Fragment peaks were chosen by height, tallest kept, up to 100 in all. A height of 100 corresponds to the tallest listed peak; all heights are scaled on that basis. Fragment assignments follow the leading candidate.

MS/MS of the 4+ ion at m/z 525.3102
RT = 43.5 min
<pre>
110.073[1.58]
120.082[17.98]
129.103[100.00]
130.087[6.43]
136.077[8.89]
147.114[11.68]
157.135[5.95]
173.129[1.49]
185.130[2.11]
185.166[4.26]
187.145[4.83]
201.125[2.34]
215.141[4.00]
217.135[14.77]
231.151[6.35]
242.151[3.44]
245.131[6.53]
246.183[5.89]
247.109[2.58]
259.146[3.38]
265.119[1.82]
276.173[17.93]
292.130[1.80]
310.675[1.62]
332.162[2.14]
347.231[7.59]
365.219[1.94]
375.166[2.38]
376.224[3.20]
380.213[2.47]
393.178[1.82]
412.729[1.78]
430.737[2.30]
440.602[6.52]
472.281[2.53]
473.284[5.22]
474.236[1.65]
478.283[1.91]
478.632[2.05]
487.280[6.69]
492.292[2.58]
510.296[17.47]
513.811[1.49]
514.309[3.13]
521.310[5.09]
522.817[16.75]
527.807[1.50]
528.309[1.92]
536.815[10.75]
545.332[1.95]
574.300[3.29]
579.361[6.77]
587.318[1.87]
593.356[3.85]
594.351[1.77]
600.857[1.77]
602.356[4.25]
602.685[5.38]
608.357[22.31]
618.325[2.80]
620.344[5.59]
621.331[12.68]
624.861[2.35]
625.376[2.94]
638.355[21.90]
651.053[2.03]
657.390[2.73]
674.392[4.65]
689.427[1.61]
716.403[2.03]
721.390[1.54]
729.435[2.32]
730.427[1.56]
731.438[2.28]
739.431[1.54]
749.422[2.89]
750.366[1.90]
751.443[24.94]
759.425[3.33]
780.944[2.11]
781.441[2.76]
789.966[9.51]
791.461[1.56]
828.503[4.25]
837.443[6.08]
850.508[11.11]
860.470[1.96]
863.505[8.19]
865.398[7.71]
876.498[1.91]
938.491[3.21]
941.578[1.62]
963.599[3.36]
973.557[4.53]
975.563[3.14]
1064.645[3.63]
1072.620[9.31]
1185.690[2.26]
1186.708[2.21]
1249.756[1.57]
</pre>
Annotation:
ion	m/z
imm. F	120.082
y1-H2O	129.103
y1-NH3	130.087
imm. Y	136.077
y1	147.114
int(TV-CO)	173.129
int(TL-CO)	187.145
int(TV)	201.125
int(TL)	215.141
int(PF-CO)	217.135
int(IQ)	242.151
int(PF)	245.131
y2	246.183
int(YT-H2O)	247.109
b2-NH3	259.146
int(YT)	265.119
b2	276.173
int(QY)	292.130
y5-H2O++	310.675
int(PFS)	332.162
y3	347.231
int(QYT-H2O)	375.166
y6++	376.224
int(QYT)	393.178
y4-H2O	492.292
y4	510.296
int(PFSNK)	574.300
y16+++	608.357
y5-H2O	620.344
y5-NH3	621.331
b11++	624.861
y11++	625.376
y5	638.355
y17+++	651.053
b12++	674.392
y12++	689.427
y6	751.443
y14++	789.966
y7	850.508
y15++	863.505
b15++	876.498
y8	963.599
y9	1064.645
y11	1249.756
Peptide call: FKPFSNKGKTLVIQYTVK [99%]
Error: +6.2 ppm | Backbone bonds with an ion: 15 of 17 | Protein's organism: Homo sapiens | Observed mass: 2097.212 Da | Residues whose order the peaks leave open: S5-N6, G8-K9

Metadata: The sample originates from Homo sapiens. Proteins were cut into peptides with trypsin. Fragmentation by HCD.